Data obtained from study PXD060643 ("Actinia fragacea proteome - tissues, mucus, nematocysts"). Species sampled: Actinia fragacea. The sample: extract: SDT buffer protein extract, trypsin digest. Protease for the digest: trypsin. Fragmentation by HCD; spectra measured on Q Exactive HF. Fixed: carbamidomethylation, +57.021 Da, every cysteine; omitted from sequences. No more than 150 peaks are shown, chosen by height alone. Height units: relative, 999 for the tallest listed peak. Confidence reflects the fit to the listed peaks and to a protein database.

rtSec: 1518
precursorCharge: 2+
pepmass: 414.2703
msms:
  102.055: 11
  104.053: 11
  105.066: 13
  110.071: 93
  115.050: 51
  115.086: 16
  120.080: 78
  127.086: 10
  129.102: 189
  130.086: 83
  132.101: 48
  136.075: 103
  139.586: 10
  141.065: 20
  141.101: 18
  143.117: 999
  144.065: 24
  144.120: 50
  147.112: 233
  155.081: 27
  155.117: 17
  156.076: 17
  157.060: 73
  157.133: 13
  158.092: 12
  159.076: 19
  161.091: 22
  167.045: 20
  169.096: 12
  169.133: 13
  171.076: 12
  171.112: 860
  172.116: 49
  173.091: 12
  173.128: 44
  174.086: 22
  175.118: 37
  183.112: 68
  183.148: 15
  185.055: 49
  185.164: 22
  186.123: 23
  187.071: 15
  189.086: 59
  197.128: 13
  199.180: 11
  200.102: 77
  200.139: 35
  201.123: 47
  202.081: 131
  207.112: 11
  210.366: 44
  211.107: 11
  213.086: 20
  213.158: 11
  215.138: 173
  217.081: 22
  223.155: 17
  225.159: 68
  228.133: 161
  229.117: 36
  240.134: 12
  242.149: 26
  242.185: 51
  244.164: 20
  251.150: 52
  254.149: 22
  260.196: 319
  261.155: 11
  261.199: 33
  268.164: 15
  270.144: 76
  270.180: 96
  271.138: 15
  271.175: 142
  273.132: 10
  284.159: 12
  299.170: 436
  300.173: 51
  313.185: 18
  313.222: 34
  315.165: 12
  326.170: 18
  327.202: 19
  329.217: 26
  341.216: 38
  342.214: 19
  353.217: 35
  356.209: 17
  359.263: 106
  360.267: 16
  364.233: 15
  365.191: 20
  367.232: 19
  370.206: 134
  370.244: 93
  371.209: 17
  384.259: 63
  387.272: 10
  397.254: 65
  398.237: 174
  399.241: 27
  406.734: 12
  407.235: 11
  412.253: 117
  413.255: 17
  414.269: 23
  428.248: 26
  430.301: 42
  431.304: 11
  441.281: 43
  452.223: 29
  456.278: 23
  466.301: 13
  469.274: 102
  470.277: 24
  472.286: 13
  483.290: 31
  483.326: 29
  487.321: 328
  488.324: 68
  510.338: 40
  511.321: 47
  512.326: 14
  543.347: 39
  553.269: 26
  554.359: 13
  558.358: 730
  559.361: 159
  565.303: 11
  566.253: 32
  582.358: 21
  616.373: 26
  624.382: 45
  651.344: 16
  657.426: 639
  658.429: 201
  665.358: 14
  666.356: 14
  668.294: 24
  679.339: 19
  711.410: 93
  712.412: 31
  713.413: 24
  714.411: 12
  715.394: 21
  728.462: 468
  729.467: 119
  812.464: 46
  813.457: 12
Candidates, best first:
1. VAVAGAVIK - firm, 99%
Modified residues: none
Formula: C38H70N10O10
Precursor error: -1.9 ppm
Share of listed intensity explained: 67%
Bond coverage: 8 of 8
Protein: DELTA-actitoxin-Afr1d (P0DUW9)
Peptide ends: one end was not made by the enzyme
Residues the ladder does not order: none
Peak annotations:
- 147.112: y1+
- 260.196: y2+
- 359.263: y3+
- 430.301: y4+
- 487.321: y5+
- 244.164: y5++
- 558.358: y6+
- 657.426: y7+
- 329.217: y7++
- 728.462: y8+
- 171.112: b2+
- 270.180: b3+
- 341.216: b4+
- 398.237: b5+
- 469.274: b6+
- 129.102: y1-H2O+
- 130.086: y1-NH3+
- 143.117: a2+
- 242.185: a3+
- 313.222: a4+
- 370.244: a5+
- 441.281: a6+
- 414.269: parent++
- 185.164: internal VI-CO
- 200.102: internal AGA
- 213.158: internal VI
- 228.133: internal VAG
- 242.149: internal AVA
- 299.170: internal AVAG
- 144.120: a2+ isotope
- 172.116: b2+ isotope
- 261.199: y2+ isotope
- 300.173: internal AVAG isotope
- 360.267: y3+ isotope
- 399.241: b5+ isotope
- 431.304: y4+ isotope
- 470.277: b6+ isotope
- 488.324: y5+ isotope
- 559.361: y6+ isotope
- 658.429: y7+ isotope
- 729.467: y8+ isotope